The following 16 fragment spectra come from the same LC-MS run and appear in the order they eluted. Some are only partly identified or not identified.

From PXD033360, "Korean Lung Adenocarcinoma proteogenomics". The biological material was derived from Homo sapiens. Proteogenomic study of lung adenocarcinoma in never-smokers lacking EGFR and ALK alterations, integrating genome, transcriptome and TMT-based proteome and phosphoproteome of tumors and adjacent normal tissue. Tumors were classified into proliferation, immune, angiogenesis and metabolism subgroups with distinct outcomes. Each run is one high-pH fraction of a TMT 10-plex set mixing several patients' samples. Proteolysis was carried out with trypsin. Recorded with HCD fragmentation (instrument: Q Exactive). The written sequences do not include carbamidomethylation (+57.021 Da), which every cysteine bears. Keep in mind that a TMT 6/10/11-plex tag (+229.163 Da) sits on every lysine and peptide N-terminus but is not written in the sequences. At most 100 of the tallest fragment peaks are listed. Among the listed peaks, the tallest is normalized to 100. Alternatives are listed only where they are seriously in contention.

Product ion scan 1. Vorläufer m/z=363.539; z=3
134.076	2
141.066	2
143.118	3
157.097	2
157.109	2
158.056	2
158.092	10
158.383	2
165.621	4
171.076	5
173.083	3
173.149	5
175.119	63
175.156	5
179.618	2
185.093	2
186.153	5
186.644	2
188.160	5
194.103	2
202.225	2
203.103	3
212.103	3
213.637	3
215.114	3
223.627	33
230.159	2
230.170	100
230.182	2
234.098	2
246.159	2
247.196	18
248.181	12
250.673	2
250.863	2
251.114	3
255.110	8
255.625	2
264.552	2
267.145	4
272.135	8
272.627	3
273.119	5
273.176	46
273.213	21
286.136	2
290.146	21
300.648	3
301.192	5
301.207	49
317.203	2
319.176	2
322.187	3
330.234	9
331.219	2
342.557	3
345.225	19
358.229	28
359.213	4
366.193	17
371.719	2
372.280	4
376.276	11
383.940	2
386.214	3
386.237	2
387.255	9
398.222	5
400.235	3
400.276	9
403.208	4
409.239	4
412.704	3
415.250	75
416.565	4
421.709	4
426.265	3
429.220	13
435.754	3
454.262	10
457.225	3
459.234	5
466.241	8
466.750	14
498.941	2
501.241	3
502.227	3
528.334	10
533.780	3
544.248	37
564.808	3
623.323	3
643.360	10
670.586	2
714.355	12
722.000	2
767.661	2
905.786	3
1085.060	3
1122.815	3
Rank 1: QGIDRDR
Assignment confidence: fairly confident, 90%
Also possible: nothing close
Modifications: only the fixed ones; Monoisotopic mass: 1087.5937 Da; Protein: Sushi repeat-containing protein SRPX2 (SRPX2, O60687); Location: 424-430
Peaks accounted for: 157.11 y_1-H2O | 158.09 y_1-NH3 | 175.12 y_1 | 215.11 y_3-NH3(2+) | 223.63 y_3(2+) | 230.17 cleaved tag | 272.14 y_2-H2O | 272.63 y_4-NH3(2+) | 273.12 y_2-NH3 | 290.15 y_2 | 330.23 a_1 | 358.23 b_1 | 366.19 y_6(2+) | 387.26 a_2 | 398.22 b_2-NH3 | 400.24 b_5(2+) | 415.25 b_2 | 429.22 y_3-NH3 | 528.33 b_3 | 544.25 y_4-NH3 | 643.36 b_4 | 714.36 y_6-NH3

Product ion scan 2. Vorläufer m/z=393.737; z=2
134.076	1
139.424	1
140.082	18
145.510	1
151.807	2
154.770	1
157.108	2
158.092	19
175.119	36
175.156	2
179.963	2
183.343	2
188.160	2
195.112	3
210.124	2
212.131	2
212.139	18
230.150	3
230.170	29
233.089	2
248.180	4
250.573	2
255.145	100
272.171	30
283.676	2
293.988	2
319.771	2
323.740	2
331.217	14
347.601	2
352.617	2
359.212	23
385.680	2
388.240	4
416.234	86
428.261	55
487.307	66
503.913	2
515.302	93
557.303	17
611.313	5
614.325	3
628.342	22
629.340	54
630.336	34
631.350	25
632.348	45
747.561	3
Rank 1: not identified

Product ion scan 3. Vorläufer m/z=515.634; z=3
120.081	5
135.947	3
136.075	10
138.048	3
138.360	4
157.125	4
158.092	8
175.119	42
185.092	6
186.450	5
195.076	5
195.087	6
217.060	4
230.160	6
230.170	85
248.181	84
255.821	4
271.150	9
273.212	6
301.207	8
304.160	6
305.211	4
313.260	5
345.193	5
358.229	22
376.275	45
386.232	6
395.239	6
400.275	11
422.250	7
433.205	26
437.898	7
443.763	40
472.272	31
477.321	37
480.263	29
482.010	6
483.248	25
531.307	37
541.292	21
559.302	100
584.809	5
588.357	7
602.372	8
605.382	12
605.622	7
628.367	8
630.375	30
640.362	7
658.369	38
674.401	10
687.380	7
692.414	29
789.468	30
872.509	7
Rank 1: no peptide assigned

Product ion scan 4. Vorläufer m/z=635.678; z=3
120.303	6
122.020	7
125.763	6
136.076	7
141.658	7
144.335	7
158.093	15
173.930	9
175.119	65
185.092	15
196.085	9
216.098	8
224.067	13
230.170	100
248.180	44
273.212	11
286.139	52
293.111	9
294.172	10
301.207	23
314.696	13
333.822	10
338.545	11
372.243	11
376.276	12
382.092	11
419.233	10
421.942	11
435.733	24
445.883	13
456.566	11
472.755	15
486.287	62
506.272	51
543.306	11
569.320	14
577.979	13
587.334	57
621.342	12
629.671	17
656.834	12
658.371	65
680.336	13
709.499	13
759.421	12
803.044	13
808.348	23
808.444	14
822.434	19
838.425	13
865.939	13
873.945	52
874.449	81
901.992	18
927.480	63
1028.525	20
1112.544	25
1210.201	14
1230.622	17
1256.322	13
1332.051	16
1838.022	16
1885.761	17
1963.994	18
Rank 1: AANTATTTGPRQPFSR
Assignment confidence: confident, 98%
Also possible: nothing close
Modifications: only the fixed ones; Monoisotopic mass: 1904.0067 Da; Protein: Centrosomal protein of 170 kDa protein B (CEP170B, Q9Y4F5); Location: 1221-1236
Peaks accounted for: 158.09 y_1-NH3 | 175.12 y_1 | 216.10 int. NT | 230.17 cleaved tag | 273.21 a_1 | 301.21 b_1 | 372.24 b_2 | 435.73 y_7-NH3(2+) | 472.76 y_8(2+) | 486.29 b_3 | 506.27 y_4 | 569.32 b_4-H2O | 587.33 b_4 | 629.67 p-H2O(3+) | 658.37 b_5 | 759.42 b_6 | 822.43 b_14(2+) | 927.48 y_8-NH3 | 1028.53 y_9-NH3 | 1230.62 y_11-NH3

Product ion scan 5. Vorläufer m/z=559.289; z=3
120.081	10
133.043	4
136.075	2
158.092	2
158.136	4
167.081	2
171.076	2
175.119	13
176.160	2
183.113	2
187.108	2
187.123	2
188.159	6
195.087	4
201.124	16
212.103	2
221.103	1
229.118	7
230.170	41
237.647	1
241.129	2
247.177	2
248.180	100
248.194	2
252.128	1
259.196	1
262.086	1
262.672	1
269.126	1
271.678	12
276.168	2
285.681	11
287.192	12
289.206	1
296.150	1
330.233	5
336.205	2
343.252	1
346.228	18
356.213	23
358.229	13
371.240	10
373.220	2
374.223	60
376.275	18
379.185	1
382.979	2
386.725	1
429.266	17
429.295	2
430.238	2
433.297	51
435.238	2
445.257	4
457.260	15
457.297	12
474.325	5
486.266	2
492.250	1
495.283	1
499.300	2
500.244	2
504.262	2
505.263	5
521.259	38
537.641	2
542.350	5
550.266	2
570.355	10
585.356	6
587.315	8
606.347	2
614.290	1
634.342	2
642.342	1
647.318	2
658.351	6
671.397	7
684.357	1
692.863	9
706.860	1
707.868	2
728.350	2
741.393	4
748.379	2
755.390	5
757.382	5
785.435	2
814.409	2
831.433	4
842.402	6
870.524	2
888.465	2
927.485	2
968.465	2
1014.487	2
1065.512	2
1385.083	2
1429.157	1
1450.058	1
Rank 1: no peptide assigned

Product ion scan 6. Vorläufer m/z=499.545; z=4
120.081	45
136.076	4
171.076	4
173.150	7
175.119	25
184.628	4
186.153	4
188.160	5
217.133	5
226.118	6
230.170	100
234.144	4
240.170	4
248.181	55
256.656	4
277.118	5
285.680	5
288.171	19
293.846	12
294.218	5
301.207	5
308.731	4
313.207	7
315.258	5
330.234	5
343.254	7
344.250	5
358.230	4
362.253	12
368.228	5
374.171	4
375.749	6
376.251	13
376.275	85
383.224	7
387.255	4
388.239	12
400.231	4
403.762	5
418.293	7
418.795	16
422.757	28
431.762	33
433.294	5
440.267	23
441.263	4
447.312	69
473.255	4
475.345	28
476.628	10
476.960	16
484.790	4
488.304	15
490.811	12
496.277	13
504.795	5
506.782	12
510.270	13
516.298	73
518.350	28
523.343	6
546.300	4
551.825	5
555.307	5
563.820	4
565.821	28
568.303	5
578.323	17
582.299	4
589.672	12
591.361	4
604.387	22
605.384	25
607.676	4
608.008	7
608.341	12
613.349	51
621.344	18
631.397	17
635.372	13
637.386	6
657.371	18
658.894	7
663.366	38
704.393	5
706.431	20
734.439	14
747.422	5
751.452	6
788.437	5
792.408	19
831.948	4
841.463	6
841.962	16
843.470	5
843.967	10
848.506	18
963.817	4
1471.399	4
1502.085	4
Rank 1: no peptide assigned

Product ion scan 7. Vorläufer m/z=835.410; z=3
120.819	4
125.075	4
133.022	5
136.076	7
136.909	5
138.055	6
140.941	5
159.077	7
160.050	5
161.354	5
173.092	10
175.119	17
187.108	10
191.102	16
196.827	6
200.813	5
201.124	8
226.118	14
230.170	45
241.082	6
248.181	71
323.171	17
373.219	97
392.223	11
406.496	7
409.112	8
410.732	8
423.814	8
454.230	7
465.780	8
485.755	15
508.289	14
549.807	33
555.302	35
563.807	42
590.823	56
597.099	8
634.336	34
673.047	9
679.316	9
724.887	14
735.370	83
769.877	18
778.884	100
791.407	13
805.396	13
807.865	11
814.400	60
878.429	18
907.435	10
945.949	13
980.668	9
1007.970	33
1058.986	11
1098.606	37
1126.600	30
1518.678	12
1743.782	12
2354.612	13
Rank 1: unknown

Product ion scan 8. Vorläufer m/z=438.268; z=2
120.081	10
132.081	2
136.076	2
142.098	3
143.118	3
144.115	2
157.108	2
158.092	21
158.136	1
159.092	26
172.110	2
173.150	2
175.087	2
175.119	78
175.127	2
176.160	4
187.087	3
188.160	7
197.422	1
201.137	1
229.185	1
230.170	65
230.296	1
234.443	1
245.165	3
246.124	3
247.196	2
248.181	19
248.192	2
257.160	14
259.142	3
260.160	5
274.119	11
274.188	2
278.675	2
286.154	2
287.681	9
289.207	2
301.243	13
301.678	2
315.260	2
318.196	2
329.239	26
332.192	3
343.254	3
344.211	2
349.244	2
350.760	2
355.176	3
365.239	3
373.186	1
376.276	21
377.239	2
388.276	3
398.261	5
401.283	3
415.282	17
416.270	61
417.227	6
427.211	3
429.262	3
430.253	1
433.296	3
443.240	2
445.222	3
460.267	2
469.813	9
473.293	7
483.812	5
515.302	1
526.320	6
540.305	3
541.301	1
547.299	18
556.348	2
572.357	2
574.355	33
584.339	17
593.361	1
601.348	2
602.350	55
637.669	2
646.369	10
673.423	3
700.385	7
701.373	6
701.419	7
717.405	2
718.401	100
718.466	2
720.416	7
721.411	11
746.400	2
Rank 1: unknown

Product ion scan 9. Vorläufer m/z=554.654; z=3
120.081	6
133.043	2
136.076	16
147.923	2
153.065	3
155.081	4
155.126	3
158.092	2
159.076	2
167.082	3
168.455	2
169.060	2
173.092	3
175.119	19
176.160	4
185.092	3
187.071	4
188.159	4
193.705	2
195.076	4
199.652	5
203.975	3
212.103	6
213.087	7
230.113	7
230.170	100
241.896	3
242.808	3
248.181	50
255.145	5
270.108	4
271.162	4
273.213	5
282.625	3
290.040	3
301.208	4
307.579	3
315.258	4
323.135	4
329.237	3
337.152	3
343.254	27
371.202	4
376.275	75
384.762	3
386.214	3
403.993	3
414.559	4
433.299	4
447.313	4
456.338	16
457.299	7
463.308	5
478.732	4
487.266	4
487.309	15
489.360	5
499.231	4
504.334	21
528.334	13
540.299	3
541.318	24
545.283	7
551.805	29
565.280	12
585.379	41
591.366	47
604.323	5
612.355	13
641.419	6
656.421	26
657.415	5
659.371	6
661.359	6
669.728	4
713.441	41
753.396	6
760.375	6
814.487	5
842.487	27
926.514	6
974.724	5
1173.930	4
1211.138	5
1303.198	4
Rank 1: LIEAGETQSQK
Assignment confidence: confident, 99%
Also possible: nothing close
Modifications: only the fixed ones; Monoisotopic mass: 1660.9401 Da; Protein: TBC1 domain family member 31 (TBC1D31, Q96DN5); Location: 867-877
Peaks accounted for: 230.17 cleaved tag | 315.26 a_1 | 343.25 b_1 | 376.28 y_1 | 456.34 b_2 | 487.31 y_2-NH3 | 504.33 y_2 | 585.38 b_3 | 591.37 y_3 | 656.42 b_4 | 713.44 b_5 | 814.49 a_6 | 842.49 b_6

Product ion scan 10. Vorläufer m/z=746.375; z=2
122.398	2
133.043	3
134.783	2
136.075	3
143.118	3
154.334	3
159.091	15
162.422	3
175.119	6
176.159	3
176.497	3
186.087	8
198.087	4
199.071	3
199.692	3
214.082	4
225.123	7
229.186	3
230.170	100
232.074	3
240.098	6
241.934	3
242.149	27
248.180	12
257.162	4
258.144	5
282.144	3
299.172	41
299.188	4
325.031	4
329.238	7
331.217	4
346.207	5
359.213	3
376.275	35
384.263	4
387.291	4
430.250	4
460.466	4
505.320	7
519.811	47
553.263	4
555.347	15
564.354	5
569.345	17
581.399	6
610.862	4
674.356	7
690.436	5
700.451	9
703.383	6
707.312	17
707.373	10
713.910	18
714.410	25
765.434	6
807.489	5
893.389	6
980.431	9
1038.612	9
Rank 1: no peptide assigned

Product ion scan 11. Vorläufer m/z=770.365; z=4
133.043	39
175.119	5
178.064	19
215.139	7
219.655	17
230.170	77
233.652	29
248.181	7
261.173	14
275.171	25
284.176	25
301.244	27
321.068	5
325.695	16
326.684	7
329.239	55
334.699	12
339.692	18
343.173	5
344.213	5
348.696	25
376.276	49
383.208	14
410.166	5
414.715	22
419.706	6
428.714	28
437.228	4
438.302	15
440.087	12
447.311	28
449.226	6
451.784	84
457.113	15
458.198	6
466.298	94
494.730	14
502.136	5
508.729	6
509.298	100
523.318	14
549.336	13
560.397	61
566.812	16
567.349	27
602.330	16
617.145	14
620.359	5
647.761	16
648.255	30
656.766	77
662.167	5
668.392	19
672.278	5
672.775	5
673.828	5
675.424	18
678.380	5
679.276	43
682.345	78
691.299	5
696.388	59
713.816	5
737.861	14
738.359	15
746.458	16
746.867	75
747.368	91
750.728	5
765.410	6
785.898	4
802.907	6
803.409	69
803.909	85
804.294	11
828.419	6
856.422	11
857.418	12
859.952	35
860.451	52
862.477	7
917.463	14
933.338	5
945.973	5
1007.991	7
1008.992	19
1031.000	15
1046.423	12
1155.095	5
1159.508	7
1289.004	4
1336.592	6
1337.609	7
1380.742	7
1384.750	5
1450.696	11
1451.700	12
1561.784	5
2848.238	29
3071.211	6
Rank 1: no peptide assigned

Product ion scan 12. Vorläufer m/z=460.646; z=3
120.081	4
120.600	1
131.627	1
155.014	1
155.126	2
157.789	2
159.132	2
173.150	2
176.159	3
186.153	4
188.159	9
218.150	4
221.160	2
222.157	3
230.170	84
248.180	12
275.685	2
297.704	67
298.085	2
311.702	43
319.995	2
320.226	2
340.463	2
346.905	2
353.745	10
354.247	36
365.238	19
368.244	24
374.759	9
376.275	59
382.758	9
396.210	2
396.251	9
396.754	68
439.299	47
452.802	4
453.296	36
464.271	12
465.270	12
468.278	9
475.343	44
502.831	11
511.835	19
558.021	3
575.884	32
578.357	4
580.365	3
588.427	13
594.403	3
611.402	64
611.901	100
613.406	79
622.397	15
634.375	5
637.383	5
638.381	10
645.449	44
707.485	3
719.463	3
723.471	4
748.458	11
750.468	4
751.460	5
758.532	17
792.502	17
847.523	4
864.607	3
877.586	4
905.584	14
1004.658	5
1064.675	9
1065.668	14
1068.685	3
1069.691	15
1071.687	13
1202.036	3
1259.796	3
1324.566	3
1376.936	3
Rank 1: no confident match

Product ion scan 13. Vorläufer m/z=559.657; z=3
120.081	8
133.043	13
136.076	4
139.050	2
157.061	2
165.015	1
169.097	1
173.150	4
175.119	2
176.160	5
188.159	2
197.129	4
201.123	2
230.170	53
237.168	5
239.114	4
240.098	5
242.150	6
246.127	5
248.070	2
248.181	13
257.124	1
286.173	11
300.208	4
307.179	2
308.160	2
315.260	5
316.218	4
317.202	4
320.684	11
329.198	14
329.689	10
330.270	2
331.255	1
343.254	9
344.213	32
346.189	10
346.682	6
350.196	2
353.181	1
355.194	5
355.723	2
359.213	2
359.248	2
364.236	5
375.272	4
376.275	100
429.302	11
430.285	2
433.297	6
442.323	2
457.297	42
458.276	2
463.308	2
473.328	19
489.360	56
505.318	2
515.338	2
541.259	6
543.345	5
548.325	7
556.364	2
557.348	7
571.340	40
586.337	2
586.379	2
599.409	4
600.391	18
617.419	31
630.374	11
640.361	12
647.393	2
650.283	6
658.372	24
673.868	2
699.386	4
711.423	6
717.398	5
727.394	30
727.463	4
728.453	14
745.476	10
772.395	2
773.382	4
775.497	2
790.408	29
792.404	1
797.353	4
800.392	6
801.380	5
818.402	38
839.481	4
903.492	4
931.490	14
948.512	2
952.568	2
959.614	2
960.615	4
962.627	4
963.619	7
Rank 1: none found

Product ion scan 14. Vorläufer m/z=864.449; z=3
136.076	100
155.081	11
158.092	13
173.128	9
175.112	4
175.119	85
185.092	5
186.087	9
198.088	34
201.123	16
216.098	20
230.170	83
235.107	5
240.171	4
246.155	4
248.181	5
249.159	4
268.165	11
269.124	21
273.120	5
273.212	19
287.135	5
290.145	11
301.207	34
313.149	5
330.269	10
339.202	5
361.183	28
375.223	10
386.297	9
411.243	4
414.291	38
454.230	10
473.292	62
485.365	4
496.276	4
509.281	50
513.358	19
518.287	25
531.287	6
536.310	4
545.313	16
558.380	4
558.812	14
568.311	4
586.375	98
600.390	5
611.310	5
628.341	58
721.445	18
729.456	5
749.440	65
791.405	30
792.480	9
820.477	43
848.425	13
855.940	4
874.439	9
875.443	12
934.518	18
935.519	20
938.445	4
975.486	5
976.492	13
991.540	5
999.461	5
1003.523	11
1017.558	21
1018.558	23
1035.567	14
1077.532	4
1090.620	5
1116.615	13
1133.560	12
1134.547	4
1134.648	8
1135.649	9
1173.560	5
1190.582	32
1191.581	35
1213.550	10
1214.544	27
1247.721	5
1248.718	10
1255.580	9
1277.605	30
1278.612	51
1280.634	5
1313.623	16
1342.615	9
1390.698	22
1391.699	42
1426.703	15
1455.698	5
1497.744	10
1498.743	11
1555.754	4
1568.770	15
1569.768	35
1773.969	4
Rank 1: no confident match

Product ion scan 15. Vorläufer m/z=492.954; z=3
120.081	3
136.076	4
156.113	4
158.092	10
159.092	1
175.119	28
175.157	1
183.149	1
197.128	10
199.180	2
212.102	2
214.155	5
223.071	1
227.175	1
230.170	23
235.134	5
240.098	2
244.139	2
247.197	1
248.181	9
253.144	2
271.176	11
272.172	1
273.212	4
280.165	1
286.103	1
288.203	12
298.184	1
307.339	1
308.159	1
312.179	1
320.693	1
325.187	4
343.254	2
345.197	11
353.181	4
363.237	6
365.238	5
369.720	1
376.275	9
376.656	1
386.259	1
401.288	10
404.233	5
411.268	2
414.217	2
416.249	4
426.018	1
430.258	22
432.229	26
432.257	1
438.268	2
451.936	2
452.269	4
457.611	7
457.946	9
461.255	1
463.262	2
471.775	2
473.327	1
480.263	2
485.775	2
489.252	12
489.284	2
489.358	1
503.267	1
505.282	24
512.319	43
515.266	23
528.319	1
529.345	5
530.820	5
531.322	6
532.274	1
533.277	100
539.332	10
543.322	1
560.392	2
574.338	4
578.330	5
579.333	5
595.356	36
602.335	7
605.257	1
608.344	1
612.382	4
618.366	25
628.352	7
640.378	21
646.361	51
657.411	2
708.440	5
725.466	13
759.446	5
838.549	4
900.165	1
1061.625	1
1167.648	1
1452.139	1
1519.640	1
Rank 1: no confident match

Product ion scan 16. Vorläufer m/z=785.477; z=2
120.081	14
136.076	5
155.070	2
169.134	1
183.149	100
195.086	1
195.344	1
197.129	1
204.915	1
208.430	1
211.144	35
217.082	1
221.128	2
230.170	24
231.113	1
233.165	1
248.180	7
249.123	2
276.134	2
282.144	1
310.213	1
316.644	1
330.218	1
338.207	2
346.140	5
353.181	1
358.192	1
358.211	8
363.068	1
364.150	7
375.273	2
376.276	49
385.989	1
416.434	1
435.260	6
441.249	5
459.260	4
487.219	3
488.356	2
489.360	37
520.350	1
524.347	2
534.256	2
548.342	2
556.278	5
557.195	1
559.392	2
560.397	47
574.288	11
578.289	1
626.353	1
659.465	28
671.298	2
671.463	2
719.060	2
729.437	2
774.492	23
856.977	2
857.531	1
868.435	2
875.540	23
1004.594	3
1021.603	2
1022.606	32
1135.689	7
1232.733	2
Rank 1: unknown